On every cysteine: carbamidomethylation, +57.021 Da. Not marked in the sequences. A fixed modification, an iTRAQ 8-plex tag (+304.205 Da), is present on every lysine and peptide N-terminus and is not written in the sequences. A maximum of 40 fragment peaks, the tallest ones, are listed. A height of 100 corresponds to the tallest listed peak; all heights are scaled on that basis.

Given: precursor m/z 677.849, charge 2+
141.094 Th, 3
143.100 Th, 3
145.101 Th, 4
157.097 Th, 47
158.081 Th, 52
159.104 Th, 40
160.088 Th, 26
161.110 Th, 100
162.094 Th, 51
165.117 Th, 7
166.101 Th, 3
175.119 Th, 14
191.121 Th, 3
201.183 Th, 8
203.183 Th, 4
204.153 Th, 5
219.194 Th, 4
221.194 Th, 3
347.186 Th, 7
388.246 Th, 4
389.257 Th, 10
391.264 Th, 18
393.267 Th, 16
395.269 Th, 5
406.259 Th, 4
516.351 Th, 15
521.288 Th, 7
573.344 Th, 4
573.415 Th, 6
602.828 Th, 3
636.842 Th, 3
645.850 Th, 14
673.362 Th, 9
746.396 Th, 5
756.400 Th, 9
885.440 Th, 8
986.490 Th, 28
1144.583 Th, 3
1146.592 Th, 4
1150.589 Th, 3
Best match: TEM(+15.99)GALQER
Est. probability: 50%
Other candidates: n/a
Measured neutral mass: 1353.683 Da
Marked peaks: y1 at 175.119, b1 at 406.259, prec-CH4SO++ at 645.850, y6 at 673.362, b5-CH4SO at 746.396, y7-CH4SO at 756.400, y8-CH4SO at 885.440

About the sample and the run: The material is from Phaeodactylum tricornutum. Digest: trypsin. These spectra were measured on LTQ Orbitrap Velos.